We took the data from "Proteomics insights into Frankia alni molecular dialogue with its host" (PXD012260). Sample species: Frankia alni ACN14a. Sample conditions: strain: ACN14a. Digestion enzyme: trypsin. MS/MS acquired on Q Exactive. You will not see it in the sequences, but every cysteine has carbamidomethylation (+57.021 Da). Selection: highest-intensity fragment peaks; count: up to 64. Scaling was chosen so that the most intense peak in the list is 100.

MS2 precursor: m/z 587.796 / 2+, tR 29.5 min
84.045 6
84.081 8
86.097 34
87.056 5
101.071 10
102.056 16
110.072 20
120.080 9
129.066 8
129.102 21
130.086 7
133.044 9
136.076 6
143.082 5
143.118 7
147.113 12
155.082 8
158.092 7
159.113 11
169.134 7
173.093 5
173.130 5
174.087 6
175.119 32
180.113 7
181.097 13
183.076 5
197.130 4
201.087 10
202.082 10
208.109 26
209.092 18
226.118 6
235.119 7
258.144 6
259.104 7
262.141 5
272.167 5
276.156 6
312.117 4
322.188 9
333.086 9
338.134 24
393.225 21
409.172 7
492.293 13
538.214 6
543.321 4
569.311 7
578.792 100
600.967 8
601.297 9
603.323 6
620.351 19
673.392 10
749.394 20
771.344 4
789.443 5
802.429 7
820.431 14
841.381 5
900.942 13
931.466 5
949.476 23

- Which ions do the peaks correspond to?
    578.792 p-H2O++
  175.119 y1
  208.109 b2-H2O
  338.134 b3-NH3
  949.476 y8
  393.225 y3
  749.394 y6
  620.351 y5
  209.092 b2-NH3
  102.056 imm. E
  820.431 y7
  492.293 y4
  101.071 a1
  201.087 internal-EA
  322.188 y2
  120.080 imm. F
  802.429 y7-H2O
  409.172 b4-NH3
  158.092 y1-NH3
  84.045 imm. E-H2O
  538.214 b5-NH3
  226.118 b2
  603.323 y5-NH3
  173.093 internal-EA-CO
  931.466 y8-H2O
  183.076 internal-EA-H2O

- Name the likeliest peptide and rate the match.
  {"QPEAEQVAFR": 0.99}

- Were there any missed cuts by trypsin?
  None were missed.

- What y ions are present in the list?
  y1, y2, y3, y4, y5, y6, y7 and y8.

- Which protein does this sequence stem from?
  ATP synthase subunit c (atpE, Q0RDA9), residues 47 to 56.